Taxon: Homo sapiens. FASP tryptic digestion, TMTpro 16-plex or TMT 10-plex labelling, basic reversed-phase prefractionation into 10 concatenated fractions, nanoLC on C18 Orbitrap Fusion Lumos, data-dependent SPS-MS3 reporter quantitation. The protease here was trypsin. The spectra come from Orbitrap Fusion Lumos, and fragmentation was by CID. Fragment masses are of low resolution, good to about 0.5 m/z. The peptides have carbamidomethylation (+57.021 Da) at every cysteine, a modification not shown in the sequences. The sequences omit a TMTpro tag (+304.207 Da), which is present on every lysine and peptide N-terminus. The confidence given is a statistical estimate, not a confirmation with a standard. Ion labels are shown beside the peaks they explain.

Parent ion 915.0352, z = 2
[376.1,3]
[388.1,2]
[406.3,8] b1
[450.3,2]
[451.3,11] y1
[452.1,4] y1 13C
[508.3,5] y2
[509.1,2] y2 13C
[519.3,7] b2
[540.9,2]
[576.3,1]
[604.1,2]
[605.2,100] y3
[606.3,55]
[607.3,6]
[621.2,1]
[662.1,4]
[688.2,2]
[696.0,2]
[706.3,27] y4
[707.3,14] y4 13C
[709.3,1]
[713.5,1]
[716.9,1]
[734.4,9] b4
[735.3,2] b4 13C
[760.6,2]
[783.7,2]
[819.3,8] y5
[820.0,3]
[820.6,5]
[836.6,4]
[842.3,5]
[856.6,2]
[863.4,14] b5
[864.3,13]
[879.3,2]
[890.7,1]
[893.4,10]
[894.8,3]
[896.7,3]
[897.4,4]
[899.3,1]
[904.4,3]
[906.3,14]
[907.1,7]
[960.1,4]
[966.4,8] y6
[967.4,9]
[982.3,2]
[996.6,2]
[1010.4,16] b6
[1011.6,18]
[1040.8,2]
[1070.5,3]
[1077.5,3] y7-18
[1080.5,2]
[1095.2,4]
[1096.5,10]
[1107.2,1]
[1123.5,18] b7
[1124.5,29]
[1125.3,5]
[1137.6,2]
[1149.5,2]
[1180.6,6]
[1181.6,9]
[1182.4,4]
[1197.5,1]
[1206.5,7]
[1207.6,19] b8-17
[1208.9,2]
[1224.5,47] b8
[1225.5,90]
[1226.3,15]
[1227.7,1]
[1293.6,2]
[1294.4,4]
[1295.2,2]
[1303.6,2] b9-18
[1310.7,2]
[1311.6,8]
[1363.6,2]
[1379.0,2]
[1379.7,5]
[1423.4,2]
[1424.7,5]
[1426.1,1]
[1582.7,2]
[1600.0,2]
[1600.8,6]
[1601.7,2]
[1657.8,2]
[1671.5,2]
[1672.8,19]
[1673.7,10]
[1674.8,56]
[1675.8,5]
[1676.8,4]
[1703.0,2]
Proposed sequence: TISQEFLTPGK
Confidence: 0.99
Runners-up: none in contention
PTMs: only the fixed ones
Formula: C71[13C]14H139N15[15N]4O24
Explained intensity: 37%
Protein's organism: Homo sapiens
Measured neutral mass: 1828.056 Da
Order not fixed by the main ion series: S3-Q4